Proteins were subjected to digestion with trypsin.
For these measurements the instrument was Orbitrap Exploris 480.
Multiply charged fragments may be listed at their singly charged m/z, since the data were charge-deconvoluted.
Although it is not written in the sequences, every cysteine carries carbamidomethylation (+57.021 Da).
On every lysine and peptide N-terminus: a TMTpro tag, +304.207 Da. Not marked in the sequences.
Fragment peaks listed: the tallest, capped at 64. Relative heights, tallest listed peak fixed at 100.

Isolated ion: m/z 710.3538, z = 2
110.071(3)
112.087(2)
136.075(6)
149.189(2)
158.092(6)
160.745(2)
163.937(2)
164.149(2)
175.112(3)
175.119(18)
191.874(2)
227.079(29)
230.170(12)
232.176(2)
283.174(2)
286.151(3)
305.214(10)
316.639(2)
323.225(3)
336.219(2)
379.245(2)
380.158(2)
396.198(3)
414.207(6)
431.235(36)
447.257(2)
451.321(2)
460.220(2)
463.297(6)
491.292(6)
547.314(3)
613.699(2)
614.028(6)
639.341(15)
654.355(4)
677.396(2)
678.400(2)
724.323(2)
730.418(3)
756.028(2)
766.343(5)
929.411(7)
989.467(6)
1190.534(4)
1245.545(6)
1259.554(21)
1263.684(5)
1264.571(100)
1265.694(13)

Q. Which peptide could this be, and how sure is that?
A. WYYGDQQR
ID confidence: 0.90

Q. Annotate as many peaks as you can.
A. 431.235 y3; 175.119 y1; 305.214 tag ion; 929.411 y7; 463.297 a1; 158.092 y1-NH3; 491.292 b1; 989.467 b5; 136.075 imm(Y); 414.207 y3-NH3; 766.343 y6; 654.355 b2; 286.151 y2-NH3; 112.087 imm(R-NH3)

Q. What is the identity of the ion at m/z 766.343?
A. The signal at m/z 766.343 corresponds to y6, namely the last 6 residues (YGDQQR), charge 1+.

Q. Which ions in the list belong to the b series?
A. b1, b2 and b5.

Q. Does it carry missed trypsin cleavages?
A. It has none.